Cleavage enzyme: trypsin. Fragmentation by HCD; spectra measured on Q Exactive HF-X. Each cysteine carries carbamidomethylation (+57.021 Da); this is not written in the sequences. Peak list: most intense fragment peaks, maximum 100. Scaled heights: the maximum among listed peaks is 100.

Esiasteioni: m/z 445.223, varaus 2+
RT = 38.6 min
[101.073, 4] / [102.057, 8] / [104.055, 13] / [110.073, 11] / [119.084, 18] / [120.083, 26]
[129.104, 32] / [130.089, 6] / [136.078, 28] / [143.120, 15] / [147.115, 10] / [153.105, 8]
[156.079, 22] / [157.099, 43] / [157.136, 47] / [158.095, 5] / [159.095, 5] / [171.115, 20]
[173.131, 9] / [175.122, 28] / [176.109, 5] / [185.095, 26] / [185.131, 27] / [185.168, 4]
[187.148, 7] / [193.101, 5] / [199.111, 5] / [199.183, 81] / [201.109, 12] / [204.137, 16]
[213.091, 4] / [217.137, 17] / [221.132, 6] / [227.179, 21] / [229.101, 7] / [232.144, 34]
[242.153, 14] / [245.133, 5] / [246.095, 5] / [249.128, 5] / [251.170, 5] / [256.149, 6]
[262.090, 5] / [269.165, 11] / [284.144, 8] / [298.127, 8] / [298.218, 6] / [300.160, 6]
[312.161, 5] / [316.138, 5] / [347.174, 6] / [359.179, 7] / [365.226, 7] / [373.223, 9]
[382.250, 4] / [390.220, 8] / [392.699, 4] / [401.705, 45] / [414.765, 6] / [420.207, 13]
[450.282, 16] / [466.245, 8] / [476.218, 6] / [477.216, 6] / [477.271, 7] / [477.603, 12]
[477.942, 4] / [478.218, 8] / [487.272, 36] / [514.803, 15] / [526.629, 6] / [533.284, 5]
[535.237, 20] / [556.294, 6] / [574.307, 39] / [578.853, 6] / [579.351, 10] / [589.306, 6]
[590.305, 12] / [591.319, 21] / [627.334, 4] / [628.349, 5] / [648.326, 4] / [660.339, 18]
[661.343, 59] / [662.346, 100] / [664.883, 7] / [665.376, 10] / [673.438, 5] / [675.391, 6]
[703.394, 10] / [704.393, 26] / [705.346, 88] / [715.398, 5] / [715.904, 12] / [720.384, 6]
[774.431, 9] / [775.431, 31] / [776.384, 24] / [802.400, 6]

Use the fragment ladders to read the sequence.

For precursor m/z 445.223 and charge 2+: neutral mass 888.431 Da.

Here is the y series, read from the C-terminus and starting from water plus a proton (19.018):
y1 147.115: +128.097 = K
y2 204.137: +57.022 = G
y3 390.220: +186.083 = W
y4 487.272: +97.052 = P
y5 574.307: +87.035 = S
y6 705.346: +131.039 = M
y7 802.400: +97.054 = P
Mass difference, last y ion to MH+: 87.04 = S

b series read N-terminus first; origin at a proton (1.007):
b2 185.095: +184.088 = a gap consistent with P + S
b3 316.138: +131.043 = M

With a calculated mass of 888.416 Da, SPMSPWGK is the matched peptide.

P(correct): 0.99
Fragment annotation: 147.115 (y1); 204.137 (y2); 390.220 (y3); 487.272 (y4); 574.307 (y5); 705.346 (y6); 802.400 (y7); 401.705 (y7²⁺); 185.095 (b2); 316.138 (b3); 129.104 (y1-H2O); 130.089 (y1-NH3); 556.294 (y5-H2O); 392.699 (y7-H2O²⁺); 298.127 (b3-H2O); 157.099 (a2); 104.055 (imm(M)); 159.095 (imm(W))